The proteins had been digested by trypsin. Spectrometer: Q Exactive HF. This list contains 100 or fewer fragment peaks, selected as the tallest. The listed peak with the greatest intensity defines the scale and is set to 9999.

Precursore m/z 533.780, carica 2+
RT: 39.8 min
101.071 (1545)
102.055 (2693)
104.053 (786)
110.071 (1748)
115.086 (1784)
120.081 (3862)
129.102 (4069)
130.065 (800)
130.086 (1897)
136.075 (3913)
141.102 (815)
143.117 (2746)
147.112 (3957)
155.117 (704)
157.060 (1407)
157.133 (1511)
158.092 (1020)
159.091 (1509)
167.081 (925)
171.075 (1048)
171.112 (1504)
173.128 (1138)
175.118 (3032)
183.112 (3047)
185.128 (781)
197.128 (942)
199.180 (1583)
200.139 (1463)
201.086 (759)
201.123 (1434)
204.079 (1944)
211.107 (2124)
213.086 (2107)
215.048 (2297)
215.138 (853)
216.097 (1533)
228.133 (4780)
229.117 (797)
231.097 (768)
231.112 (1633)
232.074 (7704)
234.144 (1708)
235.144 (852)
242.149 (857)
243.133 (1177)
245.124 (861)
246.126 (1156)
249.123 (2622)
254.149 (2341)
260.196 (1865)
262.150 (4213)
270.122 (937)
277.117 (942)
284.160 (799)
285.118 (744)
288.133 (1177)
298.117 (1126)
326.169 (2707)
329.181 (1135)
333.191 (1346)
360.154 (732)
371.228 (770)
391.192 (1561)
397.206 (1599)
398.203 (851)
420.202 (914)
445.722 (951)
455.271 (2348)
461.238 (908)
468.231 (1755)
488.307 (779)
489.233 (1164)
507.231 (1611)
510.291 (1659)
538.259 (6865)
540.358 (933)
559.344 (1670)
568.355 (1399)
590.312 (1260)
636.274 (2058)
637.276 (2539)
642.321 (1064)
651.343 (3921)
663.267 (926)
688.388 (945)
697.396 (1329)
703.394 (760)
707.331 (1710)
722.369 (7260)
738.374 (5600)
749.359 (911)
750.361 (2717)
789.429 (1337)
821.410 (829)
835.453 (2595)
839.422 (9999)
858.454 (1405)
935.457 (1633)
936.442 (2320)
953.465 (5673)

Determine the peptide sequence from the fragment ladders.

Since the precursor at m/z 533.780 has charge 2+, its neutral mass is 1065.545 Da.

y ions read from the C-terminal end; the starting point is water plus a proton (19.018):
y1 175.118: +156.100 = R
y2 262.150: +87.032 = S
y3 391.192: +129.042 = E
y4 538.259: +147.067 = F
y5 651.343: +113.084 = L/I
y6 738.374: +87.031 = S
y7 839.422: +101.048 = T
y8 953.465: +114.043 = N
Mass difference, last y ion to MH+: 113.09 = L/I

For the b series, read from the N-terminus and start from a proton (1.007):
b2 228.133: +227.126 = a gap, perhaps A + R, or L/I + N, or Q + V
b3 329.181: +101.048 = T

Peptide: INTSIFESR | calculated mass: 1065.545 Da. The mass differences alone cannot distinguish L from I.

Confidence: 99%
Labelled peaks: {"102.055": "imm E", "120.081": "imm F", "158.092": "y1-17", "175.118": "y1", "200.139": "a2", "211.107": "b2-17", "228.133": "b2", "245.124": "y2-17", "262.150": "y2", "329.181": "b3", "391.192": "y3", "398.203": "b4-18", "468.231": "y8-18^2+", "538.259": "y4", "651.343": "y5", "738.374": "y6", "821.410": "y7-18", "839.422": "y7", "935.457": "y8-18", "936.442": "y8-17", "953.465": "y8"}
Probable second peptide in the scan: RVAQLEAEIDIQSK, 3+, precursor 533.96. Ions: y1 147.112, y2 234.144, b4 455.271, b5 568.355, y5 590.312, b6 697.396, y6 703.394